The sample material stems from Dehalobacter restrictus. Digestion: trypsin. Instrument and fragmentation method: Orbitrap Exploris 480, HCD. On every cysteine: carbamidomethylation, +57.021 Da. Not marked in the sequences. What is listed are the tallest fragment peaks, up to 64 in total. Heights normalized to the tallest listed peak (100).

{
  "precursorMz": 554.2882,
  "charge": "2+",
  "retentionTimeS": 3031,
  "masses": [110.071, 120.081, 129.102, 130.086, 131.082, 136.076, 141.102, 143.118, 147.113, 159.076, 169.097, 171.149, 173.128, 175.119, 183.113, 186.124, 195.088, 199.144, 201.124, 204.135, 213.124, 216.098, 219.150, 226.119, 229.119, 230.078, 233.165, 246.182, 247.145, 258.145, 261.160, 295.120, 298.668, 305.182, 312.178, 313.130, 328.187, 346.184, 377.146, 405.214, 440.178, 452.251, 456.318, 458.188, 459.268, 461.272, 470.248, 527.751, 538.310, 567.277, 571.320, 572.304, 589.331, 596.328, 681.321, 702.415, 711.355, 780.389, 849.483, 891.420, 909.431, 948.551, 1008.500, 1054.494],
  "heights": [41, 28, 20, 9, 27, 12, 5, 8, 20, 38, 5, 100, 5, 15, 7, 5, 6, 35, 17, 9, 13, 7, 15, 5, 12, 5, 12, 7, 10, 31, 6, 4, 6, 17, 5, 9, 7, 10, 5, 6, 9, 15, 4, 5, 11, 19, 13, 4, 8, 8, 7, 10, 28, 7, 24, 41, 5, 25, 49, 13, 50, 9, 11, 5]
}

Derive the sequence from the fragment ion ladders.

Given a precursor m/z of 554.2882 and a charge of 2+, the neutral mass equals 1106.562 Da.

From the C-terminus, the y series, with water plus one proton (19.018) as its origin:
y1 147.113: +128.095 = K
y2 204.135: +57.022 = G
y3 305.182: +101.047 = T
y4 452.251: +147.069 = F
y5 567.277: +115.026 = D
y6 681.321: +114.044 = N
y7 780.389: +99.068 = V
y8 909.431: +129.042 = E
y9 1008.500: +99.069 = V
Delta mass, final y ion to intact peptide (MH+): 99.07 = V

b-ion series, N-terminus onward, starting at 1.007 (a proton):
b2 199.144: +198.137 = a gap consistent with V + V
b3 328.187: +129.043 = E

Calculated mass 1106.561 Da; matched peptide VVEVNDFTGK.

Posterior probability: 0.99
Peak assignments:
| m/z | ion |
|---|---|
| 120.08 | F immonium |
| 129.10 | y1-H2O |
| 130.09 | y1-NH3 |
| 147.11 | y1 |
| 171.15 | a2 |
| 186.12 | y2-H2O |
| 199.14 | b2 |
| 204.14 | y2 |
| 305.18 | y3 |
| 328.19 | b3 |
| 377.15 | int(NDF) |
| 452.25 | y4 |
| 458.19 | int(EVND) |
| 567.28 | y5 |
| 681.32 | y6 |
| 780.39 | y7 |
| 891.42 | y8-H2O |
| 909.43 | y8 |
| 1008.50 | y9 |
Apparently also in the isolation window: SAVFIQSQVK (2+, m/z 553.81): b2 159.08, y2 246.18, b3 258.15, b4 405.21, y4 461.27, y5 589.33, y6 702.42, y7 849.48, y8 948.55